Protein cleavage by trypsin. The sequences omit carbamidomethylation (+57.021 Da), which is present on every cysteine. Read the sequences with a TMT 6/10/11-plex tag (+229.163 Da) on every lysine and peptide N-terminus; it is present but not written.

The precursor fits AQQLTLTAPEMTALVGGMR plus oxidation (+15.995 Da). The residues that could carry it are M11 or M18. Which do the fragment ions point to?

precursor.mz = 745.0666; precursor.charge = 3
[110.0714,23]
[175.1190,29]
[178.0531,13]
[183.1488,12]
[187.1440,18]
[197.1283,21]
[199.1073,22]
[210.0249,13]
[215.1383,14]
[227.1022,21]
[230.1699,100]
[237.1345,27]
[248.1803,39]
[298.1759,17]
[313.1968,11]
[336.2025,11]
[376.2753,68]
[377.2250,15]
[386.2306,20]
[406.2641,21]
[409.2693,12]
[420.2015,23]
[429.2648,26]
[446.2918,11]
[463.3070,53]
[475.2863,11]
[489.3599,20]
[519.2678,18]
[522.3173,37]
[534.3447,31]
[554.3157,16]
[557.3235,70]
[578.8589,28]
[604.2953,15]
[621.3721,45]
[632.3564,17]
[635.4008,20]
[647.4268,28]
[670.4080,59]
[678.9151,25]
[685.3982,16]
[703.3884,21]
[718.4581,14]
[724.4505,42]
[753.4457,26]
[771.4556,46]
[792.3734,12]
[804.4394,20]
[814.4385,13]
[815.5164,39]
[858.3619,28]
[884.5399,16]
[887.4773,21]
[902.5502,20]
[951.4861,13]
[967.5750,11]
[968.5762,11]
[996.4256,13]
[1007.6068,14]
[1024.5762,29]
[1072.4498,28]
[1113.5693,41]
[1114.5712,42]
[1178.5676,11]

The ions y4 at 420.2015, y7 at 703.3884 and y8 at 804.4394 fit M11 and not M18. The site of modification is M11; the peptide is AQQLTLTAPEM[Oxidation]TALVGGMR.

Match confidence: 99%
Fragment matches:
* 175.1190 = y1
* 230.1699 = whole tag
* 420.2015 = y4
* 429.2648 = b2
* 519.2678 = y5
* 557.3235 = b3
* 632.3564 = y6
* 670.4080 = b4
* 703.3884 = y7
* 753.4457 = b5-H2O
* 771.4556 = b5
* 804.4394 = y8
* 884.5399 = b6
* 887.4773 = y9-CH4SO
* 967.5750 = b7-H2O
* 968.5762 = b7-H2O isotope
* 1113.5693 = y11-CH4SO
* 1114.5712 = y11-CH4SO isotope